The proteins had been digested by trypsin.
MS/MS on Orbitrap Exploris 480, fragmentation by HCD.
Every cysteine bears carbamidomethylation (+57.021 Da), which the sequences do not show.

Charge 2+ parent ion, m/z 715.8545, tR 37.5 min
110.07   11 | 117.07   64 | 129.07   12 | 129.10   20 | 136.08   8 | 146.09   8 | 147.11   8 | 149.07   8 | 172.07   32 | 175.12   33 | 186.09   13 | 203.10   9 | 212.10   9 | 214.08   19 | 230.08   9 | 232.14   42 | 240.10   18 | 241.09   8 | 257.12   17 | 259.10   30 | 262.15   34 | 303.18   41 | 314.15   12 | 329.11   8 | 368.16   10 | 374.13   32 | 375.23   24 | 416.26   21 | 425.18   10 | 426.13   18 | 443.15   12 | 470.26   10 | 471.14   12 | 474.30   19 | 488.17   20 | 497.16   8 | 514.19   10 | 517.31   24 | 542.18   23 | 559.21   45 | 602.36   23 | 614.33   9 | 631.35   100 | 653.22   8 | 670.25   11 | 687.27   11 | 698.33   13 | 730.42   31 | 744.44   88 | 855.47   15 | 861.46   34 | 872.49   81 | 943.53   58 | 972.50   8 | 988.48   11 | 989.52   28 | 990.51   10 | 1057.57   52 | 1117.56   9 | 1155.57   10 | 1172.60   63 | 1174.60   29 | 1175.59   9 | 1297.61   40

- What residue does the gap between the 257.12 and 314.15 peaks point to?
  For a gap of 57.03, the match is glycine (G), with residue mass 57.02.

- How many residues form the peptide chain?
  It has 12 residues.

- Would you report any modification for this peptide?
  No, nothing to report.

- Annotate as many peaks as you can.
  {"y1 +R": 175.12, "y2 +S": 262.15, "y3 +I": 375.23, "y4 +V": 474.30, "y5 +Q": 602.36, "y6 +Q": 730.42, "y7 +M": 861.46, "y8 +Q": 989.52, "y10 +GQ": 1174.60, "b2 +QQ": 257.12, "b3 +G": 314.15, "y8-NH3": 972.50, "b2-NH3": 240.10, "b4-NH3": 425.18}

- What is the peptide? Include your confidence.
  QQGQQMQQVISR
Probability correct: 0.90

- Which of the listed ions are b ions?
  b2 and b3.

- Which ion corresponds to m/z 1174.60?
  It is y10 at m/z 1174.60: the last 10 residues (GQQMQQVISR), charge 1+.

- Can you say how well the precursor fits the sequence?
  m/z (calc) = 715.8621; error = -10.6 ppm.

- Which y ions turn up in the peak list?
  y1, y2, y3, y4, y5, y6, y7, y8 and y10.